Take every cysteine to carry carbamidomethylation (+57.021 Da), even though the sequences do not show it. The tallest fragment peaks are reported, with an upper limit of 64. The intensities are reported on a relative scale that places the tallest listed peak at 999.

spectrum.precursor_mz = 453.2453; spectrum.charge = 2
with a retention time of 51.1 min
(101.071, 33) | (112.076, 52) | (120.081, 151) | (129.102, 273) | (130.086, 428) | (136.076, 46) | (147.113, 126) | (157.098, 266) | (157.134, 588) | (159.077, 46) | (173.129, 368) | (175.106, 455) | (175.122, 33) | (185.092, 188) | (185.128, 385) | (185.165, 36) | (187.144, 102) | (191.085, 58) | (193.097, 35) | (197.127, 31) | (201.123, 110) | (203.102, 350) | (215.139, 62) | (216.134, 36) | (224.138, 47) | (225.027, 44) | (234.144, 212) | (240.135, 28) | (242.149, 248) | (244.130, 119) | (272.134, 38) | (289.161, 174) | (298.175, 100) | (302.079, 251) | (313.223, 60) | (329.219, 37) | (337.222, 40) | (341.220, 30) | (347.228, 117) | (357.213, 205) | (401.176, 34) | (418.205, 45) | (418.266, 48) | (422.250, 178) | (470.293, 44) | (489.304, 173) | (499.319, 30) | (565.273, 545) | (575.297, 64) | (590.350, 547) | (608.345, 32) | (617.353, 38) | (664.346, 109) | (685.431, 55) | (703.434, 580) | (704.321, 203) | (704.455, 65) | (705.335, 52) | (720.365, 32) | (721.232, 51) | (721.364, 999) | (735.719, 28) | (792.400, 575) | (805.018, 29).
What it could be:
* IAGVFENR: very strong, 99%
Modified residues: none
Share of listed intensity explained: 38%
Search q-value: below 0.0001
Labelled peaks: 120.08 imm(F), 157.13 a2, 175.12 y1, 185.13 b2, 224.14 b3-H2O, 242.15 b3, 272.13 y2-NH3, 289.16 y2, 313.22 a4, 341.22 b4, 401.18 y3-NH3, 418.21 y3, 565.27 y4, 664.35 y5, 721.36 y6, 792.40 y7
Probably co-isolated: TTLTAAISK (2+, m/z 453.27): 147.11 y1, 203.10 b2, 234.14 y2, 347.23 y3, 418.27 y4, 489.30 y5, 590.35 y6, 703.43 y7

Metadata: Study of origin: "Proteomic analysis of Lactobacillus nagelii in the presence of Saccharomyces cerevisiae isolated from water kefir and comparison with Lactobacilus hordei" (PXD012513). Recorded for this sample: organism: Liquorilactobacillus hordei; strain: TMW 1.1822; material: whole culture cells; treatment: none (single culture); time: 10 hour; medium: water kefir medium. The proteins were cleaved with trypsin. Fragmentation was carried out by HCD, with Q Exactive HF as the instrument.